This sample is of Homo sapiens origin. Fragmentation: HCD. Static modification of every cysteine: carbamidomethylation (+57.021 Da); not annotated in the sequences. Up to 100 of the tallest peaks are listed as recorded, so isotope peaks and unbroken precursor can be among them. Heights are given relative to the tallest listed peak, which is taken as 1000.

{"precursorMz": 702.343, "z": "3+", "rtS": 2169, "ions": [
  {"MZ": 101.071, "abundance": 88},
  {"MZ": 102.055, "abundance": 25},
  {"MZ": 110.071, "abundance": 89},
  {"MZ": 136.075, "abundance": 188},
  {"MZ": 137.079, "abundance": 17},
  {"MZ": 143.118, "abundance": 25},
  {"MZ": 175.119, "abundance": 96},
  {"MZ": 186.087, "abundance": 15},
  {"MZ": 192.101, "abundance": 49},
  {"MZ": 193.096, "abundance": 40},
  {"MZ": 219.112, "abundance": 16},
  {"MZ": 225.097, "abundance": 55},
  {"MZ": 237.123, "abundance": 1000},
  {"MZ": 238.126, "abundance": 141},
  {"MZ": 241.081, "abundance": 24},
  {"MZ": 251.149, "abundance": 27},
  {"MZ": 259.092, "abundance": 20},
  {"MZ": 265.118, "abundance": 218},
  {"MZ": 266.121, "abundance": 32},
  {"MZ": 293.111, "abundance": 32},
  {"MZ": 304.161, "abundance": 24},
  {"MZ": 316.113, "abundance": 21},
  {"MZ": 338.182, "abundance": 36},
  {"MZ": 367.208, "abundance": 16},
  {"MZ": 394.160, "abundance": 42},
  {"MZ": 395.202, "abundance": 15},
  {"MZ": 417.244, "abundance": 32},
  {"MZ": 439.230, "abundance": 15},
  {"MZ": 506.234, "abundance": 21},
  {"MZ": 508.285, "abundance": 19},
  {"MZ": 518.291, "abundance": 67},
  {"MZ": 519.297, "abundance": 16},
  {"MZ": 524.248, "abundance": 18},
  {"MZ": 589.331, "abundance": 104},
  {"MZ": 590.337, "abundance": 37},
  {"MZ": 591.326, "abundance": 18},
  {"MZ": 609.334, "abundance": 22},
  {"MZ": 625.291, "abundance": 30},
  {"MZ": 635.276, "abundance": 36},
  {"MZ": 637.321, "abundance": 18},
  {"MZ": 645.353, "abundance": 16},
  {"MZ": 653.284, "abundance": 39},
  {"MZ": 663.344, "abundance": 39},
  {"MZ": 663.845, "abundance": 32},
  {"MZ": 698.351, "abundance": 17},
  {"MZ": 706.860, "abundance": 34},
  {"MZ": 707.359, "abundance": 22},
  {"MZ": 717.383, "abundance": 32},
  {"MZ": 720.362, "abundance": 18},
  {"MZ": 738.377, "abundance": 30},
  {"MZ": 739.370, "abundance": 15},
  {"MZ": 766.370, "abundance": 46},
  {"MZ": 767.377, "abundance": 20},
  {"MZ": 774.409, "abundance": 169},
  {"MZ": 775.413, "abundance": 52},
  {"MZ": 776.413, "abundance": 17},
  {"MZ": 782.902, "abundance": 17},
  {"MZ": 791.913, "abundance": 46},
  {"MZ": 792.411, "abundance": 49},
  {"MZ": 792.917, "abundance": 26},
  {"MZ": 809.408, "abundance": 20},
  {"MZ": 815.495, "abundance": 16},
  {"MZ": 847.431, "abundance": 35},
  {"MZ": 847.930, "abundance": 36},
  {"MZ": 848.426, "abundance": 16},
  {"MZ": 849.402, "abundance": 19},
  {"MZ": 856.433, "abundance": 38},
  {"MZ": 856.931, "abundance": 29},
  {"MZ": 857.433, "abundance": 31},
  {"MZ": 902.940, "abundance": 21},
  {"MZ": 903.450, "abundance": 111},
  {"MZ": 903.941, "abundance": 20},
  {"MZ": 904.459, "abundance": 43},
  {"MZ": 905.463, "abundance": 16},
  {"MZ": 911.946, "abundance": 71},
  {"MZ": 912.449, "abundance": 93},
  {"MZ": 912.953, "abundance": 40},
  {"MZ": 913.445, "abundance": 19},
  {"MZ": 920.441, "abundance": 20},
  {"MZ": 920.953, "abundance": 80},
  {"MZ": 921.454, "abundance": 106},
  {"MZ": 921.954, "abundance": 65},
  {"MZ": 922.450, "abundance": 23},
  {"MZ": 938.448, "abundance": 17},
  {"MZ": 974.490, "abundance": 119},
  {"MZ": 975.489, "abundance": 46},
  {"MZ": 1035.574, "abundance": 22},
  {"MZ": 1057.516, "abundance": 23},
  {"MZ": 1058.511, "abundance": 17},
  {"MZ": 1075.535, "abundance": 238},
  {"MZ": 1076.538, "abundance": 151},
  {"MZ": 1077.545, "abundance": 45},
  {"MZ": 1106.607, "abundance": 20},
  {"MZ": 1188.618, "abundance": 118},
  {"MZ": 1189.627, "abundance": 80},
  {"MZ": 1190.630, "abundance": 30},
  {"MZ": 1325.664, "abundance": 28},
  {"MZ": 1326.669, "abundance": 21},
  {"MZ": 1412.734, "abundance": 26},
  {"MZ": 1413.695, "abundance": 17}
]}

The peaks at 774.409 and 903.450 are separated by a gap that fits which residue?
Difference 129.041, in line with glutamate (E) (residue mass 129.043).

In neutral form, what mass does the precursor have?
2104.007 Da, from (m/z − 1.00728) × 3.

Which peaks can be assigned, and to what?
101.071 = imm Q, 102.055 = imm E, 110.071 = imm H, 136.075 = imm Y, 137.079 = imm Y M+1, 175.119 = y1, 186.087 = int GQ, 225.097 = int SH, 237.123 = a2, 238.126 = a2 M+1, 241.081 = int EE-H2O, 251.149 = int HL, 259.092 = int EE, 265.118 = b2, 266.121 = b2 M+1, 293.111 = int YE, 304.161 = y2, 316.113 = int EEG, 338.182 = int LSH, 394.160 = b3, 395.202 = int GLSH, 417.244 = y3, 439.230 = int SHLT, 518.291 = y4, 519.297 = y4 M+1, 589.331 = y5, 590.337 = y5 M+1, 663.344 = y12++, 663.845 = y12++ M+1, 698.351 = y13-NH3++, 706.860 = y13++, 707.359 = y13++ M+1, 717.383 = y6, 774.409 = y7, 775.413 = y7 M+1, 776.413 = y7 M+2, 782.902 = y15-H2O++, 791.913 = y15++, 792.411 = y15++ M+1, 792.917 = y15++ M+2, 847.431 = y16-H2O++, 847.930 = y16-H2O++ M+1, 848.426 = y16-H2O++ M+2, 856.433 = y16++, 856.931 = y16++ M+1, 857.433 = y16++ M+2, 903.450 = y8, 904.459 = y8 M+1, 905.463 = y8 M+2, 911.946 = y17-H2O++, 912.449 = y17-NH3++, 912.953 = y17-NH3++ M+1, 920.953 = y17++, 921.454 = y17++ M+1, 921.954 = y17++ M+2, 922.450 = y17++ M+3, 974.490 = y9, 975.489 = y9 M+1, 1057.516 = y10-H2O, 1058.511 = y10-H2O M+1, 1075.535 = y10, 1076.538 = y10 M+1, 1077.545 = y10 M+2, 1188.618 = y11, 1189.627 = y11 M+1, 1190.630 = y11 M+2

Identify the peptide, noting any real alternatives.
TYEEGLSHLTAEGQATLER, probability 99%

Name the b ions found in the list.
b2 and b3.

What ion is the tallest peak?
The signal at m/z 237.123 is annotated a2: the first 2 residues (TY), charge 1+, minus CO.

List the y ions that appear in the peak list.
y1, y2, y3, y4, y5, y6, y7, y8, y9, y10, y11, y12, y13, y15, y16 and y17.